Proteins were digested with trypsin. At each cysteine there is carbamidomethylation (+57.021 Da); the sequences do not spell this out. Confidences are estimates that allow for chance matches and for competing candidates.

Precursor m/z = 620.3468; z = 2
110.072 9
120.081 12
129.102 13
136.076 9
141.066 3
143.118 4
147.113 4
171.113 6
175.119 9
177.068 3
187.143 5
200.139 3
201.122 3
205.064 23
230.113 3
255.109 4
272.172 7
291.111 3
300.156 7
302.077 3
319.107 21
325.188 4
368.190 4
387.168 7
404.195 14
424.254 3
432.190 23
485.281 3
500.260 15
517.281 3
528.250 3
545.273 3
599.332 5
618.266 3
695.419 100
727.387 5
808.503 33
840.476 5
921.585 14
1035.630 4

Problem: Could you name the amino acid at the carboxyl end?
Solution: Arginine (R)

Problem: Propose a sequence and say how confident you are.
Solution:
- M(+15.99)GNIIPLNVPR 0.99

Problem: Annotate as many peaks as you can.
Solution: 141.066 (b2-CH4SO) | 175.119 (y1) | 177.068 (a2) | 205.064 (b2) | 255.109 (b3-CH4SO) | 272.172 (y2) | 291.111 (a3) | 302.077 (b3-NH3) | 319.107 (b3) | 325.188 (int PLN) | 368.190 (b4-CH4SO) | 404.195 (a4) | 424.254 (int PLNV) | 432.190 (b4) | 485.281 (y4) | 517.281 (a5) | 528.250 (b5-NH3) | 545.273 (b5) | 695.419 (y6) | 808.503 (y7) | 921.585 (y8) | 1035.630 (y9)

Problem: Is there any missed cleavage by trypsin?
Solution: No.